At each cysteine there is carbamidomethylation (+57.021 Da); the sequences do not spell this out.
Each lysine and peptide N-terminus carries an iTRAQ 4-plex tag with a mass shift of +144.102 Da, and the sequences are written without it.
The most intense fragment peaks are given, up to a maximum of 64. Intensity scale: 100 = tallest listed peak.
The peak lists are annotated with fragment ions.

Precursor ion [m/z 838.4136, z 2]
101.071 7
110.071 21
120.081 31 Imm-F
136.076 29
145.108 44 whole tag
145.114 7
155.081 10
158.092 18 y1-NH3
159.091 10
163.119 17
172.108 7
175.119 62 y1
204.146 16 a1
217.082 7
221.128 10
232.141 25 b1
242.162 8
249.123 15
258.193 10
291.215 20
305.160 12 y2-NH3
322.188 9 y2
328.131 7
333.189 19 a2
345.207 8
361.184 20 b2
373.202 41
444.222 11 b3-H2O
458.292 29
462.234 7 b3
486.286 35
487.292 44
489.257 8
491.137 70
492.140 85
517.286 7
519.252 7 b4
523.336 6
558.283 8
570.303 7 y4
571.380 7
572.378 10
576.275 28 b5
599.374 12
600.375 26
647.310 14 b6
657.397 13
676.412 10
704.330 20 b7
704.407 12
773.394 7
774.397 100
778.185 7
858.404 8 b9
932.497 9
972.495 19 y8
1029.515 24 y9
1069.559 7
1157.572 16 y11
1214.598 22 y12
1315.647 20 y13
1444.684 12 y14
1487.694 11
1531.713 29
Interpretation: SETGGAGPGFTFTFR, probability 99%
PTMs: only the fixed ones
Chemical formula: C73[13C]3H110N19[15N]O23
Calculated monoisotopic mass: 1674.8124 Da
Matched intensity: 38%
Cleavages seen: 11 of 14
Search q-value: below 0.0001
Protein match: DnaJ homolog subfamily B member 2 (Dnajb2, Q9QYI5)
Protein positions: 83-97
Protein's organism: Mus musculus
Stretches of unproven order: P8-G9, F10-T11, F12-T13

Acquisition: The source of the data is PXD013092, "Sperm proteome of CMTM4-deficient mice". Organism of origin: Mus musculus. Cleavage enzyme: trypsin. The instrument used was Q Exactive.